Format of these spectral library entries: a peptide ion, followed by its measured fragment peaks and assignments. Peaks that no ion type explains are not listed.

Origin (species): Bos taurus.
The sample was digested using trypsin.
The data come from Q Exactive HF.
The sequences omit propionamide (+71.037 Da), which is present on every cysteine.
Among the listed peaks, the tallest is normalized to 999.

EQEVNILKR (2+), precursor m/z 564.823
- 84.045; 219 imm E-H2O
- 84.081; 169 imm K-NH3
- 86.097; 594 imm L/I
- 101.071; 125 imm Q
- 102.055; 255 a1
- 112.086; 160 imm R-NH3
- 175.119; 698 y1
- 240.098; 674 b2-H2O
- 258.108; 282 b2
- 303.213; 252 y2
- 369.139; 465 b3-H2O
- 416.298; 322 y3
- 529.377; 186 y4
- 555.814; 999 prec-H2O^2
- 643.419; 692 y5
- 742.490; 396 y6
- 871.526; 464 y7
Confidence: high, 99%